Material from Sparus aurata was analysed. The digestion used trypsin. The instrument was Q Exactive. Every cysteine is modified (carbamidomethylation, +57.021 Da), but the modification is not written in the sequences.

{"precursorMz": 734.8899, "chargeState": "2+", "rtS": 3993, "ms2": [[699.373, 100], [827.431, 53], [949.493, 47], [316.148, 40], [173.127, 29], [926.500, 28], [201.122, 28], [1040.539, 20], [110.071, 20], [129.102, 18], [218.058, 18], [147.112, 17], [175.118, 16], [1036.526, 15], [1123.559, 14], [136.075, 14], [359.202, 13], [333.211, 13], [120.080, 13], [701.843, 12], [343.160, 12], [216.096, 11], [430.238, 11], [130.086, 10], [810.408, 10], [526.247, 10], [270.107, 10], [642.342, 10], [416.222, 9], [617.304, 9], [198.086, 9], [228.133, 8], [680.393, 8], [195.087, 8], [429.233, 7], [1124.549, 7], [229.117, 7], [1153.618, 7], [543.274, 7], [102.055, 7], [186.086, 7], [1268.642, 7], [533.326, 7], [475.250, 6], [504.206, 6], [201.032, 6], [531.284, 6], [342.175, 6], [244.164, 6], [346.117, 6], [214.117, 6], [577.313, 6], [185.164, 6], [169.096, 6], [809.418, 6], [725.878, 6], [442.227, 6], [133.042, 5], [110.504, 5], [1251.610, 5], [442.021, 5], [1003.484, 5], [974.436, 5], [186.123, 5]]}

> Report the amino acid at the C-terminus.
Arginine, written R.

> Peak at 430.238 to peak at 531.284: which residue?
The spacing of 101.046 matches threonine (T), whose residue mass is 101.048.

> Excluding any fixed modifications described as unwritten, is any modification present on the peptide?
No, none to report.

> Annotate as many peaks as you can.
169.096 PA internal; 173.127 a2; 175.118 y1; 186.123 NV-28 internal; 201.122 b2; 214.117 NV internal; 228.133 LN internal; 229.117 LD internal; 316.148 b3; 342.175 y3-17; 343.160 DLN internal; 359.202 y3; 429.233 b4; 430.238 y4; 442.227 DLNV internal; 526.247 b5-17; 531.284 y5; 543.274 b5; 577.313 y11^2; 642.342 b6; 699.373 y7; 725.878 parent-18^2; 809.418 y8-18; 810.408 y8-17; 827.431 y8; 926.500 y9; 1040.539 y10; 1153.618 y11; 1268.642 y12

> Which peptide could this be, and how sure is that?
* SLDLNVQPATAPSR | 99%
Probable co-eluting peptide: GCQSSPGDFSISVK (2+), giving 147.112 y1; 218.058 b2; 333.211 y3; 346.117 b3; 533.326 y5; 680.393 y6; 949.493 y9; 1036.526 y10; 1123.559 y11; 1251.610 y12